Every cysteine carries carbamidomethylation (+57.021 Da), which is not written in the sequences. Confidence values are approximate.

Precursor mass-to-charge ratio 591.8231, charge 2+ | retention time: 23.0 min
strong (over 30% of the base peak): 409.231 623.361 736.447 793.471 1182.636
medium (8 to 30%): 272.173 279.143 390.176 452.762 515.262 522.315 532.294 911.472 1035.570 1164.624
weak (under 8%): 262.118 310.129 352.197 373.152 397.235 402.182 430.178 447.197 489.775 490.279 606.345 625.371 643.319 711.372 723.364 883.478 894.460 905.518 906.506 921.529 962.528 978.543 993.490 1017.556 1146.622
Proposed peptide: FGGQGITIHPR
Confidence in the match: 99%
Elemental formula: C53H83N17O14
Theoretical neutral mass: 1181.6305 Da
Explained intensity: 76%
Bonds covered: 9 of 10
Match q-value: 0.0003
Protein: Pyridoxine 5'-phosphate synthase (pdxJ, A5FJ95)
Location: 35-45
Species: Flavobacterium johnsoniae
Residues the ladder does not order: P10-R11
Annotated peaks:
y5: 623.361
y7: 793.471
parent: 1182.636
y3: 409.231
y6: 736.447
y10: 1035.570
y2: 272.173
y4: 522.315
b4: 390.176
b9: 911.472
b7-H2O: 643.319
a9: 883.478
b4-NH3: 373.152
y10-H2O: 1017.556
b5-NH3: 430.178
y9: 978.543
b3: 262.118
y9²⁺: 489.775
b5: 447.197
y8: 921.529
int TIH: 352.197
y7²⁺: 397.235

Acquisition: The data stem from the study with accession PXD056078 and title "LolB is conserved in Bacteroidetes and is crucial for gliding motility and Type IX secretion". Sampled organism(s): Flavobacterium johnsoniae. The digest was prepared with trypsin. Instrument for these spectra: timsTOF Pro.